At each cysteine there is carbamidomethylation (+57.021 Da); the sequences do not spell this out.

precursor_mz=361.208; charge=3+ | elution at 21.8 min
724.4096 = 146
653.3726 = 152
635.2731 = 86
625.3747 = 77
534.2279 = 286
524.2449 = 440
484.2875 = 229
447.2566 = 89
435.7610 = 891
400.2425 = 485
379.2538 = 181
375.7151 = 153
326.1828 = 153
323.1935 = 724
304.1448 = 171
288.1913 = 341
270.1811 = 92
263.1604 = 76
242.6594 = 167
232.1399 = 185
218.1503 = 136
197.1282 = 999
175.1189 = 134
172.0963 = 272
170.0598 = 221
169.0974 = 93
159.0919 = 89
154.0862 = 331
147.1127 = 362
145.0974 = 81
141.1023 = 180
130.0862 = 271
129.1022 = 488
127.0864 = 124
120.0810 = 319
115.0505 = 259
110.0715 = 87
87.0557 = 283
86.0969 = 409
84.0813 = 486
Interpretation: GGPATRPQVAK (near certain, 99%)
PTMs: none
Chemical formula: C46H80N16O14
Calculated monoisotopic mass: 1080.6040 Da
Cleavages seen: 5 of 10
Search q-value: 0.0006
Taxon: Amycolatopsis mediterranei
Precursor neutral mass: 1080.602 Da
Order not shown by the fragments: T5-V9
Peak annotations: [(435.7610, "y8++"), (323.1935, "y9+++"), (129.1022, "y1-H2O"), (84.0813, "imm. K-NH3"), (400.2425, "y7++"), (147.1127, "y1"), (87.0557, "a2"), (130.0862, "y1-NH3"), (115.0505, "b2"), (484.2875, "y9++"), (218.1503, "y2")]

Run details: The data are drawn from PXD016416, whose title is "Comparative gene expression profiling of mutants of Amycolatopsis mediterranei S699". The sample analysed here came from Amycolatopsis mediterranei S699. Enzymatic digestion was performed using trypsin. Spectra from Q Exactive.